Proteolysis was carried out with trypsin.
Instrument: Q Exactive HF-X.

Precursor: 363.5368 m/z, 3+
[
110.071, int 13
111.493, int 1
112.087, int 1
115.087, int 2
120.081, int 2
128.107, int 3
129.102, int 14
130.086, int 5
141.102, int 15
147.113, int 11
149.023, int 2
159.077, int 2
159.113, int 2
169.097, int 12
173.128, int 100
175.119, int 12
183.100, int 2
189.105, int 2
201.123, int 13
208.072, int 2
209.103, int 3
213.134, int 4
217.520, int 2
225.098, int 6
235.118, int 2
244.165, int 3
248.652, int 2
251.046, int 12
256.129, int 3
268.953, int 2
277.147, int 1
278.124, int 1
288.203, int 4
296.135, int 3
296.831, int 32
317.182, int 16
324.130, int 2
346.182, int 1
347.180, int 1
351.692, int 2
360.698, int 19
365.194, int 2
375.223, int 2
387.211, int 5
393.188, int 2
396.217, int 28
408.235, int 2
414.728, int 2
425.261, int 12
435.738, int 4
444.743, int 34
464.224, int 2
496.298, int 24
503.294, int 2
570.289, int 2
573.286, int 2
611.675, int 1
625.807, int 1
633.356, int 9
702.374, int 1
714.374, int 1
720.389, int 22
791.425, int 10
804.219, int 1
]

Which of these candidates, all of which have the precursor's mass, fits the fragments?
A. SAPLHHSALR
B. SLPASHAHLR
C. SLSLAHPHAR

B fits best.

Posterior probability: 0.99
Assignments: 110.071 (immonium H) | 112.087 (immonium R-NH3) | 141.102 (int PA-CO) | 159.077 (int AS) | 169.097 (int PA) | 173.128 (a2) | 175.119 (y1) | 201.123 (b2) | 209.103 (int HA) | 213.134 (y3++) | 225.098 (int SH) | 248.652 (y4++) | 256.129 (int PAS) | 278.124 (int ASH-H2O) | 288.203 (y2) | 296.135 (int ASH) | 296.831 (y8+++) | 317.182 (y5++) | 351.692 (y6-H2O++) | 360.698 (y6++) | 387.211 (y7-H2O++) | 393.188 (int PASH) | 396.217 (y7++) | 408.235 (y3-NH3) | 425.261 (y3) | 435.738 (y8-H2O++) | 444.743 (y8++) | 464.224 (int PASHA) | 496.298 (y4) | 633.356 (y5) | 702.374 (y6-H2O) | 720.389 (y6) | 791.425 (y7)